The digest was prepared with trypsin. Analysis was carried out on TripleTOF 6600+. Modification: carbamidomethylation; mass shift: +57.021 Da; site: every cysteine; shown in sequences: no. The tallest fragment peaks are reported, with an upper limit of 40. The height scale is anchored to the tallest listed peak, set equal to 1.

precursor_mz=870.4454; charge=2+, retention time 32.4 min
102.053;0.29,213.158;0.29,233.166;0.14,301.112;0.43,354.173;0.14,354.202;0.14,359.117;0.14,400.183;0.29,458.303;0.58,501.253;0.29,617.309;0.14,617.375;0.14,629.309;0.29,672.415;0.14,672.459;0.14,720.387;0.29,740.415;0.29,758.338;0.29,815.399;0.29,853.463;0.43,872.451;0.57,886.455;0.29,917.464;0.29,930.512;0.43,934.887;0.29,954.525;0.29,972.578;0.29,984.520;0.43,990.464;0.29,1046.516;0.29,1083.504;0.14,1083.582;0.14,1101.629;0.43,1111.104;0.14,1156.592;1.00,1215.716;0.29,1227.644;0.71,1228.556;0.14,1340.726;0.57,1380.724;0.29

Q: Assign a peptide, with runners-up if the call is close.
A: ENGVLATAILEQYYR
Est. probability: 0.90

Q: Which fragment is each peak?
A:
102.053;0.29 a1,213.158;0.29 n/a,233.166;0.14 n/a,301.112;0.43 b3,354.173;0.14 n/a,354.202;0.14 n/a,359.117;0.14 n/a,400.183;0.29 b4,458.303;0.58 n/a,501.253;0.29 y3,617.309;0.14 n/a,617.375;0.14 n/a,629.309;0.29 y4,672.415;0.14 n/a,672.459;0.14 n/a,720.387;0.29 y12++,740.415;0.29 n/a,758.338;0.29 y5,815.399;0.29 n/a,853.463;0.43 n/a,872.451;0.57 n/a,886.455;0.29 n/a,917.464;0.29 n/a,930.512;0.43 n/a,934.887;0.29 n/a,954.525;0.29 n/a,972.578;0.29 n/a,984.520;0.43 y7,990.464;0.29 n/a,1046.516;0.29 n/a,1083.504;0.14 n/a,1083.582;0.14 n/a,1101.629;0.43 n/a,1111.104;0.14 n/a,1156.592;1.00 y9,1215.716;0.29 n/a,1227.644;0.71 y10,1228.556;0.14 n/a,1340.726;0.57 y11,1380.724;0.29 n/a

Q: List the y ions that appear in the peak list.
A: y3, y4, y5, y7, y9, y10, y11 and y12.

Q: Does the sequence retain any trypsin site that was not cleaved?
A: Zero.

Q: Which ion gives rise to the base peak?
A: The annotation at m/z 1156.592 is y9, which stands for the last 9 residues (TAILEQYYR), charge 1+.

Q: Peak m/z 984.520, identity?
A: That peak, m/z 984.520, is y7: the last 7 residues (ILEQYYR), charge 1+.